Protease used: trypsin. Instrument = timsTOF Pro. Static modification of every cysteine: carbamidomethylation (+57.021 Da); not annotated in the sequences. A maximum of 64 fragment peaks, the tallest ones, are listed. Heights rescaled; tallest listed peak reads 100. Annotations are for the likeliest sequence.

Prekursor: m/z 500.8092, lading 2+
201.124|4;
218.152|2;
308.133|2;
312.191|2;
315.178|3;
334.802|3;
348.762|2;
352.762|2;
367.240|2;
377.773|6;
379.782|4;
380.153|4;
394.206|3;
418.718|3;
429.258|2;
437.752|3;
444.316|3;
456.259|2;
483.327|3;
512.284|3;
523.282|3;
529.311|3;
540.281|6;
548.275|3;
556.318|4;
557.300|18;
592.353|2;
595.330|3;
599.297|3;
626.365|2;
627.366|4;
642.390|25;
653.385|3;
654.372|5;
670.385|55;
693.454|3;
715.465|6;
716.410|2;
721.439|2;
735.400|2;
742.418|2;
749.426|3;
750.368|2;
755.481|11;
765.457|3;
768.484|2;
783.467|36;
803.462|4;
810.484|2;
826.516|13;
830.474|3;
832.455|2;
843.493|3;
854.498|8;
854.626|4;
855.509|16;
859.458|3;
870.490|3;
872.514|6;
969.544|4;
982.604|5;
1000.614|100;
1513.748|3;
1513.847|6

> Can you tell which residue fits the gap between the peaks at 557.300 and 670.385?
Observed 113.085, residue mass 113.084, matched to leucine or isoleucine (L/I).

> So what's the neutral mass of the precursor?
999.604 Da = 2 × (m/z − 1.00728).

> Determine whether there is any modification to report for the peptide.
No modifications to list.

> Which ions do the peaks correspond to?
218.152 (y2 +AK) | 444.316 (y4 +IL) | 715.465 (y7 +GIT) | 456.259 (b4) | 557.300 (b5 +T) | 670.385 (b6 +I) | 783.467 (b7 +L) | 854.498 (b8 +A) | 201.124 (y2-17) | 540.281 (b5-17) | 765.457 (b7-18) | 315.178 (a3) | 642.390 (a6) | 1000.614 (prec)

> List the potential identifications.
ERGITILAK
Posterior probability: 98%

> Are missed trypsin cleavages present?
1: after R2.

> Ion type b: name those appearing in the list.
b4, b5, b6, b7 and b8.

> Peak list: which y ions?
y2, y4 and y7.